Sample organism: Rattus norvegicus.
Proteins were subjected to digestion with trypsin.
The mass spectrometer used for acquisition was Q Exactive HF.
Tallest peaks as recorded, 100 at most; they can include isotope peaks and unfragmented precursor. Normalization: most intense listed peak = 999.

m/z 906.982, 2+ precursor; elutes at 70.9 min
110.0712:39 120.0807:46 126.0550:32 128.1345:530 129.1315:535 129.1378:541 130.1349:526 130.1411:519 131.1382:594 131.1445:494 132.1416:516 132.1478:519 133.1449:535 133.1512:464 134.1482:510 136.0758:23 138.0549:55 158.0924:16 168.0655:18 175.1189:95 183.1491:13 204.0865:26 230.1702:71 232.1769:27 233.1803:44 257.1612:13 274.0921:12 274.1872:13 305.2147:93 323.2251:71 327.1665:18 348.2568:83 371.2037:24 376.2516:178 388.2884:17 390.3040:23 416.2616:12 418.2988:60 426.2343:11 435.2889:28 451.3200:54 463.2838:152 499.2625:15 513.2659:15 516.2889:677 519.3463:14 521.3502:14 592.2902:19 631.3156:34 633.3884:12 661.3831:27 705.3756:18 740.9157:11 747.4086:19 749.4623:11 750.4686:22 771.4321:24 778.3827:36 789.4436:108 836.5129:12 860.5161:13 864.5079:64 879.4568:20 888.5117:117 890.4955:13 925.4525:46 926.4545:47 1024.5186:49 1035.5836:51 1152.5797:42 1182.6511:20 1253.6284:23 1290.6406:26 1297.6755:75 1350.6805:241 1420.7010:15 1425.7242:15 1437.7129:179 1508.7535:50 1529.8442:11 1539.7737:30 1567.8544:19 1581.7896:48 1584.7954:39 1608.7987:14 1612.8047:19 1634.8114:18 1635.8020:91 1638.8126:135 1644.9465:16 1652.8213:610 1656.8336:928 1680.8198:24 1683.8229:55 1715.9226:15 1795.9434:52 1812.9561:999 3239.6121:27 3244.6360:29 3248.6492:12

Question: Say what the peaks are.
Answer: 120.0807 = immonium F; 128.1345 = reporter ion; 129.1315 = reporter ion; 129.1378 = reporter ion; 130.1349 = reporter ion; 130.1411 = reporter ion; 131.1382 = reporter ion; 131.1445 = reporter ion; 132.1416 = reporter ion; 132.1478 = reporter ion; 133.1449 = reporter ion; 133.1512 = reporter ion; 134.1482 = reporter ion; 158.0924 = y1-NH3; 175.1189 = y1; 257.1612 = y2-NH3; 274.1872 = y2; 305.2147 = whole tag; 327.1665 = internal PTQ; 348.2568 = a1; 371.2037 = y3-NH3; 376.2516 = b1; 426.2343 = internal PTQV; 435.2889 = a2; 463.2838 = b2; 499.2625 = y5-NH3; 516.2889 = y5; 631.3156 = y6; 633.3884 = a4; 661.3831 = b4; 771.4321 = b5-H2O; 778.3827 = y7; 789.4436 = b5; 860.5161 = a6; 888.5117 = b6; 925.4525 = y8; 926.4545 = y8 iso1; 1024.5186 = y9; 1035.5836 = b7; 1152.5797 = y10; 1182.6511 = b8; 1253.6284 = y11; 1297.6755 = b9; 1350.6805 = y12; 1425.7242 = b11; 1437.7129 = y13; 1539.7737 = b12; 1812.9561 = precursor

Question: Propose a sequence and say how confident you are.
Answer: (tmtpro)-ASPTQVFFDGANVR
Probability correct: 99%
Not ruled out: none found

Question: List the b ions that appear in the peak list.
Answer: b1, b2, b4, b5, b6, b7, b8, b9, b11 and b12.

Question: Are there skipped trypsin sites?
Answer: None present.

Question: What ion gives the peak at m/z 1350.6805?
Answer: The annotation at m/z 1350.6805 is y12, which stands for the last 12 residues (PTQVFFDGANVR), charge 1+.

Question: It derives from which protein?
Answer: ATP synthase F(1) complex subunit delta, mitochondrial (Atp5f1d, P35434), residues 43 to 56; number of other genes with the same peptide: 1.